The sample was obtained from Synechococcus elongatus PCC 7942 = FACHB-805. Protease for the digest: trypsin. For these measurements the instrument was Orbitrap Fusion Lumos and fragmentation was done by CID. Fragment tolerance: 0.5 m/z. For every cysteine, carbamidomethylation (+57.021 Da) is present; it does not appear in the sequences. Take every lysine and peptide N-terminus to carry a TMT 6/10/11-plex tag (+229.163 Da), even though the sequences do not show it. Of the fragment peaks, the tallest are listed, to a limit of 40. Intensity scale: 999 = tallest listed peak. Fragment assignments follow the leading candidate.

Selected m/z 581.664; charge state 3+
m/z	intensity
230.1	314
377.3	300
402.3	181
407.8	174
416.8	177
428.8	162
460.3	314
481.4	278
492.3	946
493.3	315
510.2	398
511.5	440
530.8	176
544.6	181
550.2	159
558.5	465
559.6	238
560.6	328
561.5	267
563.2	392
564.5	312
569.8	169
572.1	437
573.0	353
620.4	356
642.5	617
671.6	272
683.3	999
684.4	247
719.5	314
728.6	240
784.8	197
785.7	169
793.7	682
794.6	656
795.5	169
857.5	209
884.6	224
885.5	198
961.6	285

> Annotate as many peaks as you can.
y(3) +NIR: 402.3
y(9)^2: 642.5
y(9)^3: 428.8
b(2) +DD: 460.3
b(6)^2: 558.5
b(8)^2 +PE: 671.6
b(9)^2 +N: 728.6
b(10)^2 +I: 784.8
b(9)-H2O^2: 719.5

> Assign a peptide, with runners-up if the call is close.
DDLANKPENIR, probability 99%